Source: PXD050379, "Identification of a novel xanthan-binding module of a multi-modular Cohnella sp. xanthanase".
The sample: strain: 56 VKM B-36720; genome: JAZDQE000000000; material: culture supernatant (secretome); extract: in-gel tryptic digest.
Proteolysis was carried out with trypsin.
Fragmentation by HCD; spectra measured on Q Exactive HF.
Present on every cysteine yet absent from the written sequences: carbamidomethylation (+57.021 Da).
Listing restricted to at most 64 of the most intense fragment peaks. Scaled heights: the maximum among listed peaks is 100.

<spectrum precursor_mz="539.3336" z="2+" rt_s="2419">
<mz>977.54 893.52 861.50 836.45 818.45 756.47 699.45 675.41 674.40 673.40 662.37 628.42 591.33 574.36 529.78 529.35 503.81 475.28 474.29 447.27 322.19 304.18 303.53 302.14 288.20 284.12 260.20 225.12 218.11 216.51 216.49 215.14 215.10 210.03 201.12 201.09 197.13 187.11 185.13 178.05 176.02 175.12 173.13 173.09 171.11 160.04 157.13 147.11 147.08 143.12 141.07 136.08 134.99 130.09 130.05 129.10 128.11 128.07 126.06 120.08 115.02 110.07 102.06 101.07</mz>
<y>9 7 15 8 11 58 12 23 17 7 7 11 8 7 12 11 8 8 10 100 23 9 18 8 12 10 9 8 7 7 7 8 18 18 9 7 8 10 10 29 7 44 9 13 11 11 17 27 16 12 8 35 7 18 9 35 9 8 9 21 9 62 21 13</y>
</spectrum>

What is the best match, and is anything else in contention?
ALHGAVLGAIR - 0.99

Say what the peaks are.
110.07 imm(H) | 157.13 a2 | 175.12 y1 | 185.13 b2 | 288.20 y2 | 304.18 b3-H2O | 322.19 b3 | 447.27 y9²⁺ | 503.81 y10²⁺ | 529.35 y5 | 628.42 y6 | 699.45 y7 | 756.47 y8

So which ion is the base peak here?
The identity of the m/z 447.27 peak is y9²⁺: the last 9 residues (HGAVLGAIR), charge 2+.

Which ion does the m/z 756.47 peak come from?
You are looking at y8 at m/z 756.47, which corresponds to the last 8 residues (GAVLGAIR), charge 1+.